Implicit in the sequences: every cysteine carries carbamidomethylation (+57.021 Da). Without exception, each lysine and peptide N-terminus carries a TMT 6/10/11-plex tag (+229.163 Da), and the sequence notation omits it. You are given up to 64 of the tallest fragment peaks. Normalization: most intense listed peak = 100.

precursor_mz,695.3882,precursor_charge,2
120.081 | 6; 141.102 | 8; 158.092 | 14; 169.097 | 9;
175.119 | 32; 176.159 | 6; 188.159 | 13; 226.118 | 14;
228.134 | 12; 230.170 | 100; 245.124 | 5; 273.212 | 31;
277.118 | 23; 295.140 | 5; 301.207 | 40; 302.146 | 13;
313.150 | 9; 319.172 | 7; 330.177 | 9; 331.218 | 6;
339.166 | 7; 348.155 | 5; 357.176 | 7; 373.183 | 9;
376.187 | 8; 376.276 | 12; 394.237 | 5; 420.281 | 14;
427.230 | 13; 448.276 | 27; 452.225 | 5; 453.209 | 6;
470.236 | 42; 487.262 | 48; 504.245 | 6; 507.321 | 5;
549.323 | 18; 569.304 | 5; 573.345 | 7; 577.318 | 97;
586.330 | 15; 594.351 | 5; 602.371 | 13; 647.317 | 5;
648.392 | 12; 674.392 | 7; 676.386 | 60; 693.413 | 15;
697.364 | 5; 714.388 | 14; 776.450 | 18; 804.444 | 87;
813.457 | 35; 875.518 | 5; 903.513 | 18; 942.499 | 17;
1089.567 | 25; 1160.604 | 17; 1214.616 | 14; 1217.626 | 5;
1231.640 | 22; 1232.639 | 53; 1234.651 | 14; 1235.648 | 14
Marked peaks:
mz,ion
175.119,y1+
319.172,y3+
487.262,y5+
586.330,y6+
714.388,y7+
813.457,y8+
942.499,y9+
1089.567,y10+
301.207,b1+
448.276,b2+
577.318,b3+
676.386,b4+
804.444,b5+
903.513,b6+
158.092,y1-NH3+
245.124,y2-NH3+
302.146,y3-NH3+
373.183,y4-NH3+
470.236,y5-NH3+
569.304,y6-NH3+
697.364,y7-NH3+
273.212,a1+
420.281,a2+
549.323,a3+
648.392,a4+
776.450,a5+
875.518,a6+
141.102,int. PA-CO
169.097,int. PA
226.118,int. PAG
228.134,int. VQ
277.118,int. FE
313.150,int. PAGS
339.166,int. EVQ-H2O
357.176,int. EVQ
376.187,int. FEV
504.245,int. FEVQ
120.081,imm. F
230.170,tag ion
ID: AFEVQVPAGSR, 0.99
Formula: C59[13C]4H101N16[15N]O18
Calculated monoisotopic mass: 1388.7615 Da
Matched intensity: 77%
Bonds covered: 8 of 10
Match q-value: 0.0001
Protein match: Solute carrier family 2, facilitated glucose transporter member 3 (SLC2A3, O62787)
Position in protein: 464-474
Protein's organism: Sus scrofa
Residues the ladder does not order: P7-A8, G9-S10

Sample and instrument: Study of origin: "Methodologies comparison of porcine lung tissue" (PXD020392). In terms of species, the sample is from Sus scrofa domesticus. Sample conditions: material: lung tissue; tmt mix: control and hydrogen sulfide inhalation lung samples; fraction: fraction 4. The sample was digested using trypsin. The instrument in this experiment was Orbitrap Fusion Lumos; ions were fragmented by HCD.